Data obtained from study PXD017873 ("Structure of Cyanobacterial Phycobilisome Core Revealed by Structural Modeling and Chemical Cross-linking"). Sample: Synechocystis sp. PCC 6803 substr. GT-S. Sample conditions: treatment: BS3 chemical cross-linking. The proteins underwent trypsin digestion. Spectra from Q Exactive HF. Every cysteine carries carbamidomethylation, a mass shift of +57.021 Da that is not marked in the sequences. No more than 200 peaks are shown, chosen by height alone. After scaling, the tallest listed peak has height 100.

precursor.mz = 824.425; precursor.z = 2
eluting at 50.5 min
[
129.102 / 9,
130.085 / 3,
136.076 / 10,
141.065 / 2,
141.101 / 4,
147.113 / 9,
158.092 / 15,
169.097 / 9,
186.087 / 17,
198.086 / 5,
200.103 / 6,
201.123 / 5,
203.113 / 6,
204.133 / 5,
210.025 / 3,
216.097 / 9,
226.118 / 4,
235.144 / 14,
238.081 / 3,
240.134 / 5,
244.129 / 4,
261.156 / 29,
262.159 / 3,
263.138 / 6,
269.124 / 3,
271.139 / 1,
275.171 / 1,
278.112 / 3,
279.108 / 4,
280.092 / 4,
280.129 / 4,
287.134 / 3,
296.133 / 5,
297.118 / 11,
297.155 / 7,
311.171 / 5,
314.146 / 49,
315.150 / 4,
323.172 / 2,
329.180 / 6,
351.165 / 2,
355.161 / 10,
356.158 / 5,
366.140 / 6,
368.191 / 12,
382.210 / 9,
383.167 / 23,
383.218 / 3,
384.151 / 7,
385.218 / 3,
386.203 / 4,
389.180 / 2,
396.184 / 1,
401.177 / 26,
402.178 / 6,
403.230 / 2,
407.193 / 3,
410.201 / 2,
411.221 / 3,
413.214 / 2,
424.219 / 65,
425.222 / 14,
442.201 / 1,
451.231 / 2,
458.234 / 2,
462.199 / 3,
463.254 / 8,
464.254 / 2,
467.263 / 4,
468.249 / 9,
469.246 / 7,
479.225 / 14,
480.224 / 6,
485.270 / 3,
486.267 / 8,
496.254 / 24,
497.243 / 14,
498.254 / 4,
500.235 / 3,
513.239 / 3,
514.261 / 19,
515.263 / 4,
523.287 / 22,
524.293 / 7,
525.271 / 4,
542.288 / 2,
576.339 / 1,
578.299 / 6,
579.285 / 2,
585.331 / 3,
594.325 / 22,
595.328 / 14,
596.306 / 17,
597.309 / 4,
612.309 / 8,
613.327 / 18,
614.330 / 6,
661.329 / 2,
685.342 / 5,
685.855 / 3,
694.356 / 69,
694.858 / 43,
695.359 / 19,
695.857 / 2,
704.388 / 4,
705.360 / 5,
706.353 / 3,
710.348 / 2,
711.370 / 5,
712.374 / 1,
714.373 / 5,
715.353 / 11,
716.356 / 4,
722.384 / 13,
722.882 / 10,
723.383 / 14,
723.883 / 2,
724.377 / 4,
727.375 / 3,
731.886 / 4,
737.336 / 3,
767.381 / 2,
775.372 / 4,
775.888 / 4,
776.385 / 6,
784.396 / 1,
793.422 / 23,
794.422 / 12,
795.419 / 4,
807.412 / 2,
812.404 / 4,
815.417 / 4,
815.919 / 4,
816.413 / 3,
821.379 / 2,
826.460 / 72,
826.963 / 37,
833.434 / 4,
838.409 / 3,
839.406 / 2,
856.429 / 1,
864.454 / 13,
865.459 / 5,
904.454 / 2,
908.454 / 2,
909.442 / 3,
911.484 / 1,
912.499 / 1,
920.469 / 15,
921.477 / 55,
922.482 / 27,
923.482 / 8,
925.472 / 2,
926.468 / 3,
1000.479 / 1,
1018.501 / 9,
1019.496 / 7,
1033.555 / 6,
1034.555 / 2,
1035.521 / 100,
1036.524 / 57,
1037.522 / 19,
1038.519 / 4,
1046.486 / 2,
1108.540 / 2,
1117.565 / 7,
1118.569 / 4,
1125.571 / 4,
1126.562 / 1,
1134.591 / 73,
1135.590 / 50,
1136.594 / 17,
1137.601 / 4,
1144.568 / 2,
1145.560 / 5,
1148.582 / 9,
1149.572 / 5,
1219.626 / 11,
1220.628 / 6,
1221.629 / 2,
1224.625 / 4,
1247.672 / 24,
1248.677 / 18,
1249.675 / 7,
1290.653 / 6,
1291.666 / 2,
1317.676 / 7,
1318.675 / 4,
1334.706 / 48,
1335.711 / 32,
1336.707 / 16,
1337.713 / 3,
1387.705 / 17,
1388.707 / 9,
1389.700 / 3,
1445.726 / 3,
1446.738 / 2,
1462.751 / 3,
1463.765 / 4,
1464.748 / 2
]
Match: NAQSLVNGAAQAVYNK
Probability correct: 99%
Modifications: none
Calculated monoisotopic mass: 1646.8376 Da
Neutral mass: 1646.835 Da
Explained peaks: 147.113 = y1, 261.156 = y2, 424.219 = y3, 523.287 = y4, 594.325 = y5, 722.384 = y6, 793.422 = y7, 864.454 = y8, 921.477 = y9, 1035.521 = y10, 1134.591 = y11, 1247.672 = y12, 1334.706 = y13, 1462.751 = y14, 731.886 = y14²⁺, 186.087 = b2, 314.146 = b3, 401.177 = b4, 514.261 = b5, 613.327 = b6, 727.375 = b7, 784.396 = b8, 926.468 = b10, 1125.571 = b12, 1224.625 = b13, 1387.705 = b14, 129.102 = y1-H2O, 130.085 = y1-NH3, 244.129 = y2-NH3, 407.193 = y3-NH3, 705.360 = y6-NH3, 776.385 = y7-NH3, 904.454 = y9-NH3, 1018.501 = y10-NH3, 1117.565 = y11-NH3, 1317.676 = y13-NH3, 1445.726 = y14-NH3, 296.133 = b3-H2O, 297.118 = b3-NH3, 383.167 = b4-H2O, 384.151 = b4-NH3, 496.254 = b5-H2O, 596.306 = b6-NH3, 710.348 = b7-NH3, 838.409 = b9-NH3, 908.454 = b10-H2O, 909.442 = b10-NH3, 1108.540 = b12-NH3, 158.092 = a2, 486.267 = a5, 585.331 = a6, 815.417 = precursor-H2O²⁺, 198.086 = QS-H2O internal, 200.103 = AQ internal, 201.123 = SL internal, 216.097 = QS internal, 235.144 = VY-CO internal, 263.138 = VY internal, 269.124 = AQS-H2O internal, 271.139 = VNG internal, 278.112 = YN internal, 287.134 = AQS internal, 311.171 = QSL-H2O internal, 329.180 = QSL internal, 136.076 = imm Y, 262.159 = y2 13C, 315.150 = b3 13C, 402.178 = b4 13C, 425.222 = y3 13C, 515.263 = b5 13C, 524.293 = y4 13C, 595.328 = y5 13C, 597.309 = b6-NH3 13C, 614.330 = b6 13C, 794.422 = y7 13C, 795.419 = y7 13C2, 815.919 = precursor-H2O²⁺ 13C, 816.413 = precursor-H2O²⁺ 13C2, 839.406 = b9-NH3 13C, 865.459 = y8 13C, 922.482 = y9 13C, 923.482 = y9 13C2, 1019.496 = y10-NH3 13C, 1036.524 = y10 13C, 1037.522 = y10 13C2, 1038.519 = y10 13C3, 1118.569 = y11-NH3 13C, 1135.590 = y11 13C, 1136.594 = y11 13C2, 1137.601 = y11 13C3, 1248.677 = y12 13C, 1249.675 = y12 13C2, 1318.675 = y13-NH3 13C, 1335.711 = y13 13C, 1336.707 = y13 13C2, 1337.713 = y13 13C3, 1388.707 = b14 13C, 1389.700 = b14 13C2, 1446.738 = y14-NH3 13C, 1463.765 = y14 13C